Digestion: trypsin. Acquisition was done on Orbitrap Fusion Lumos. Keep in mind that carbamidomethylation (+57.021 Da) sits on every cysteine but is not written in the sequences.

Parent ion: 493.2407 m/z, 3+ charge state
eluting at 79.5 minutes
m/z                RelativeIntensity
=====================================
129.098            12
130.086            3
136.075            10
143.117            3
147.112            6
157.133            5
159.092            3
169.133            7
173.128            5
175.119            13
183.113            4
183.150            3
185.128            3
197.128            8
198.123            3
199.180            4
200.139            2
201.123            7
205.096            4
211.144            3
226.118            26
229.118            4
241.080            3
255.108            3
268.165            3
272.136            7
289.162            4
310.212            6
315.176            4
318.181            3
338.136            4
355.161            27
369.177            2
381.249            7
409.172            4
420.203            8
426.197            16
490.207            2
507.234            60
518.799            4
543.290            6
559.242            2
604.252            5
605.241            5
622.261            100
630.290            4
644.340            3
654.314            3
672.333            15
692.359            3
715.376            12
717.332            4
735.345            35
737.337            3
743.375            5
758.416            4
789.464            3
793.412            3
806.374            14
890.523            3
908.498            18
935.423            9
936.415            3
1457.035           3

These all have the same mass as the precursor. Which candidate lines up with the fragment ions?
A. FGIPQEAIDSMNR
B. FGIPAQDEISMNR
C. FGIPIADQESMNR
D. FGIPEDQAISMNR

Answer: A

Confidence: firm
Fragment assignments:
175.119 y1
289.162 y2
420.203 y3
507.234 y4
622.261 y5
735.345 y6
806.374 y7
935.423 y8
205.096 b2
318.181 b3
543.290 b5
672.333 b6
743.375 b7
272.136 y2-NH3
490.207 y4-NH3
604.252 y5-H2O
717.332 y6-H2O
644.340 a6
715.376 a7
157.133 internal AI-CO
183.150 internal IP-CO
185.128 internal AI
198.123 internal PQ-CO
201.123 internal ID-CO
211.144 internal IP
226.118 internal PQ
229.118 internal ID
268.165 internal GIP
355.161 internal PQE
426.197 internal PQEA